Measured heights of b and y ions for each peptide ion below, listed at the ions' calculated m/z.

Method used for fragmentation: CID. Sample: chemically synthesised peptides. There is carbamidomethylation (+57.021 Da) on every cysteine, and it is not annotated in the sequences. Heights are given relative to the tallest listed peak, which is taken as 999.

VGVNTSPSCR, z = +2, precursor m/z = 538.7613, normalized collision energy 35
157.097: 11 = b2
175.119: 24 = y1
256.166: 84 = b3
303.637: 5 = y5++
335.150: 15 = y2
354.161: 34 = y6++
370.208: 133 = b4
411.182: 58 = y7++
422.182: 38 = y3
460.716: 173 = y8++
471.256: 144 = b5
489.227: 58 = y9++
519.234: 999 = y4
558.288: 94 = b6
606.266: 750 = y5
655.341: 6 = b7
707.314: 398 = y6
742.373: 6 = b8
821.357: 565 = y7
902.404: 17 = b9
920.425: 29 = y8
977.447: 46 = y9

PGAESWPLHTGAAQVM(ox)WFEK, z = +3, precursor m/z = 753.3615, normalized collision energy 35
212.116: 9 = y3++
226.119: 157 = b3
276.155: 129 = y2
305.155: 27 = y4++
355.161: 611 = b4
378.673: 8 = y5++
423.224: 111 = y3
428.207: 92 = y6++
442.193: 324 = b5
488.238: 329 = b9++
492.236: 51 = y7++
538.762: 283 = b10++
563.273: 127 = y9++
567.272: 218 = b11++
602.791: 155 = b12++
609.303: 325 = y4
628.273: 489 = b6
638.309: 545 = b13++
642.308: 270 = y11++
702.339: 710 = b14++
710.838: 580 = y12++
725.325: 507 = b7
756.339: 23 = y5
767.380: 147 = y13++
815.906: 749 = y14++
825.391: 252 = b16++
838.409: 278 = b8
855.407: 603 = y6
908.946: 675 = y15++
918.430: 336 = b17++
952.462: 999 = y16++
975.468: 344 = b9
983.466: 690 = y7
991.965: 583 = b18++
1016.983: 963 = y17++
1052.501: 361 = y18++
1054.503: 388 = y8
1056.486: 332 = b19++
1076.516: 141 = b10
1081.012: 724 = y19++
1125.540: 318 = y9
1133.537: 140 = b11
1182.561: 380 = y10
1204.575: 21 = b12
1275.612: 51 = b13
1283.609: 371 = y11
1403.670: 33 = b14
1502.739: 37 = b15
1533.752: 34 = y13
1630.805: 13 = y14

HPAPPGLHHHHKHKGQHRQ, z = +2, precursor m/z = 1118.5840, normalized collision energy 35
440.236: 3 = y3
568.295: 4 = y4
625.316: 24 = y5
670.367: 4 = b7
715.375: 7 = y11++
753.411: 27 = y6
783.904: 5 = y12++
807.426: 8 = b8
840.446: 4 = y13++
868.957: 81 = y14++
890.470: 35 = y7
898.969: 5 = b16++
917.483: 42 = y15++
944.485: 14 = b9
966.010: 999 = y16++
967.499: 29 = b17++
1001.528: 489 = y17++
1018.565: 26 = y8
1045.549: 41 = b18++
1050.055: 167 = y18++
1081.544: 9 = b10
1155.624: 46 = y9
1218.603: 8 = b11
1292.683: 45 = y10
1346.698: 15 = b12
1429.742: 37 = y11
1566.801: 13 = y12
1611.852: 18 = b14
1679.885: 3 = y13
1736.906: 7 = y14
1796.932: 3 = b16
1833.959: 6 = y15
1931.012: 12 = y16

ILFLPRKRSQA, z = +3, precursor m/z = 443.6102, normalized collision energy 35
218.114: 23 = y2
227.175: 75 = b2
231.127: 6 = y4++
295.174: 13 = y5++
305.146: 1 = y3
370.745: 7 = b6++
373.225: 2 = y6++
374.244: 8 = b3
421.751: 70 = y7++
434.792: 272 = b7++
461.247: 2 = y4
478.293: 25 = y8++
512.843: 2 = b8++
551.828: 999 = y9++
556.359: 132 = b9++
584.381: 4 = b5
589.342: 4 = y5
608.370: 173 = y10++
620.388: 23 = b10++
740.482: 1 = b6

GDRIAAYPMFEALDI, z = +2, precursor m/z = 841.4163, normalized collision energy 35
247.129: 16 = y2
329.157: 13 = b3
360.213: 23 = y3
374.193: 3 = b7++
431.250: 21 = y4
442.241: 29 = b4
488.239: 5 = b9++
513.278: 66 = b5
560.293: 47 = y5
561.774: 12 = b10++
584.315: 204 = b6
626.295: 49 = b11++
661.814: 324 = b12++
707.361: 56 = y6
718.356: 507 = b13++
747.378: 999 = b7
755.392: 11 = y13++
775.869: 718 = b14++
812.906: 65 = y14++
844.431: 2 = b8
935.454: 727 = y8
975.472: 87 = b9
1098.518: 170 = y9
1122.540: 122 = b10
1169.555: 30 = y10
1240.592: 21 = y11
1251.583: 129 = b11
1322.620: 118 = b12
1353.676: 12 = y12
1435.704: 39 = b13
1550.731: 2 = b14